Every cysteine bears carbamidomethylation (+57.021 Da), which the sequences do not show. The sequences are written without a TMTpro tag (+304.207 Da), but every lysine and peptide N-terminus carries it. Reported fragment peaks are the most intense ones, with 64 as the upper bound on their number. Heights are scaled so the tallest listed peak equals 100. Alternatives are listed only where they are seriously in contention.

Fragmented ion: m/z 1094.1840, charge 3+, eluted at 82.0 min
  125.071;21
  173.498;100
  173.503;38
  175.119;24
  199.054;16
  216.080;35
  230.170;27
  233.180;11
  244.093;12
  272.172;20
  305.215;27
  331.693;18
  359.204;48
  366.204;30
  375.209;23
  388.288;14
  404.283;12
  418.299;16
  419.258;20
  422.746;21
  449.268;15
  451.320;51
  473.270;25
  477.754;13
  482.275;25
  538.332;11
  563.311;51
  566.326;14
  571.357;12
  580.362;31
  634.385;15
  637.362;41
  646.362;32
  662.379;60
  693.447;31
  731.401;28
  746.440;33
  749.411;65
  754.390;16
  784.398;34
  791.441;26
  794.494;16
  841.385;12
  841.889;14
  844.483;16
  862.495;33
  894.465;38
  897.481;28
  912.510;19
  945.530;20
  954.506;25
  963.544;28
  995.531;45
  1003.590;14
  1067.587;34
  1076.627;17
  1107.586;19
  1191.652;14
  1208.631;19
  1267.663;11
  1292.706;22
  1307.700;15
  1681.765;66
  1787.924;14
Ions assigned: y1 (175.12), y2 (272.17), y3 (359.20), y5 (571.36), y7 (791.44), y9 (995.53), y15 (1681.77), y15(2+) (841.39), b2 (449.27), b3 (563.31), b4 (662.38), b5 (749.41), b6 (862.50), b7 (963.54), b8 (1076.63), b9 (1191.65), b5-18 (731.40), b6-18 (844.48), b7-18 (945.53), a4 (634.39), cleaved tag (305.22), y15(2+) 13C (841.89)
Putative peptide: GSNVSLTLDM(+15.99)CTPGCNEEGFGYLVSPR
Confidence: near certain, 99%
Also possible: none
Mods: oxidation on M10; Precursor error: +4.0 ppm; Cleavages seen: 15 of 26; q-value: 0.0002; Protein match: Tyrosine-protein phosphatase non-receptor type 5 (Ptpn5, P35234); Location: 48-74; Species: Rattus norvegicus; Order not shown by the fragments: G1-S2, M10-T12, P13-E18, G19-F20, G21-Y22, L23-V24

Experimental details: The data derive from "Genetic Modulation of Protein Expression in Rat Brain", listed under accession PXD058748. The sample under study is from Rattus norvegicus. Recorded for this sample: material: whole brain. Proteolytic enzyme: trypsin. Instrument used: Orbitrap Fusion. Fragmentation used: HCD.